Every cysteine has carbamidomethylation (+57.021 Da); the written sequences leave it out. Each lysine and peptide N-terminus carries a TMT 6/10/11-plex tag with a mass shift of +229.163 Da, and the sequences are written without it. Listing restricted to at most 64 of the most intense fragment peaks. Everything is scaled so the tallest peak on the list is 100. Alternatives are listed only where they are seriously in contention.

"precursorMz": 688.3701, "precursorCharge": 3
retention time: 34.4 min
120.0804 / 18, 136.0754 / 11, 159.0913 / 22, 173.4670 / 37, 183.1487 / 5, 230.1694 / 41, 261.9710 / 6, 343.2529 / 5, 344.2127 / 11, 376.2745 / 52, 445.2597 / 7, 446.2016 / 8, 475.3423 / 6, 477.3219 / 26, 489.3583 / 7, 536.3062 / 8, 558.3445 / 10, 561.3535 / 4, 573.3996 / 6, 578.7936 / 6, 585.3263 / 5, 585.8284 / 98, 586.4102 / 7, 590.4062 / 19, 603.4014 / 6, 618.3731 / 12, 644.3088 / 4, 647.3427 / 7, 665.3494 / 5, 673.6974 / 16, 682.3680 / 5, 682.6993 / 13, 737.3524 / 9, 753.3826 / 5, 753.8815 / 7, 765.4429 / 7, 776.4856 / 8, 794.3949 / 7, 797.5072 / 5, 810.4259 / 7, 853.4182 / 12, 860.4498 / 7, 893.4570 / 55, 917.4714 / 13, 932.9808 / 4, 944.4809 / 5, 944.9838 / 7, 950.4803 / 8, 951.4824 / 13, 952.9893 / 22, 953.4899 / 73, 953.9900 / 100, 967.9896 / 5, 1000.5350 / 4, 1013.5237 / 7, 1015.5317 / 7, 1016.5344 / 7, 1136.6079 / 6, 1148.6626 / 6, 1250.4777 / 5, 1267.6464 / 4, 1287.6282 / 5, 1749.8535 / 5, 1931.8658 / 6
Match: unknown
Observed mass: 2062.088 Da

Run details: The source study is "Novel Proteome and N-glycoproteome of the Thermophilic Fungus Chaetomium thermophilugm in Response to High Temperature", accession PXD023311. The sample under study is from Thermochaetoides thermophila. Experimental condition: strain: CGMCC 3.17990; material: mycelium; medium: CCM medium; time: 3 days growth; temperature: 30, 50 and 55 °C mixed in one TMT set; fraction: 3. The peptides result from digestion with trypsin. Spectra from Q Exactive Plus, fragmentation method HCD.